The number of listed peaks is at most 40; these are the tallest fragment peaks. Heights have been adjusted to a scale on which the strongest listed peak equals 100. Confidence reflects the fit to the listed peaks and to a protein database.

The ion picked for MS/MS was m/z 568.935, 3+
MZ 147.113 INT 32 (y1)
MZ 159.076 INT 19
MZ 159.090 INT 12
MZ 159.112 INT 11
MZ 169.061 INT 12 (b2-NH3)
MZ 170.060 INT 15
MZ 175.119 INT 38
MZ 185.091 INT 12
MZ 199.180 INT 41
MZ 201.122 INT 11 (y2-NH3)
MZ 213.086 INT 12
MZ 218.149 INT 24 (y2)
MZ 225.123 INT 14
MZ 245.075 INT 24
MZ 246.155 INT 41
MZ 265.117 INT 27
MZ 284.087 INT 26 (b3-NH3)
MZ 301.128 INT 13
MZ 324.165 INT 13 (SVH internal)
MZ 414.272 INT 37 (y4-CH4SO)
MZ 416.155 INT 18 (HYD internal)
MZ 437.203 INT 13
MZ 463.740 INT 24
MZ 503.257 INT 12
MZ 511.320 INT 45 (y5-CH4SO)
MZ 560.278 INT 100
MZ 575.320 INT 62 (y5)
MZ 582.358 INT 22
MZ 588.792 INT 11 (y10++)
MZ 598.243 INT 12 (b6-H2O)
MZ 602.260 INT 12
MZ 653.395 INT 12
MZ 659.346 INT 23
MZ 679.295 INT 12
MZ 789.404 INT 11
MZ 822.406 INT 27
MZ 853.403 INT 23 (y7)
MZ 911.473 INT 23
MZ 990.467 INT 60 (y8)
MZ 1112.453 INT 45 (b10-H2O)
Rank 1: QGDEVSVHYDPM[Oxidation]IAK
Confidence: probable
Mods: oxidation on M12 | Elemental formula: C73H113N19O26S | Theoretical neutral mass: 1703.7825 Da | Share of listed intensity explained: 43% | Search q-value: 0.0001 | Protein match: Methylcrotonoyl-CoA carboxylase subunit alpha, mitochondrial (MCCC1, Q96RQ3) | Residues: 422-436 | Taxon: Homo sapiens

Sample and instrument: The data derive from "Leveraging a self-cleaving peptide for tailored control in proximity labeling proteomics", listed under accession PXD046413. Organism of origin: Homo sapiens. The sample: material: cells; extract: streptavidin pull-down of biotinylated proteins. Proteolysis was carried out with trypsin. Which instrument? Q Exactive HF. Where isotope peaks gave a fragment's charge, it was converted to its singly charged m/z.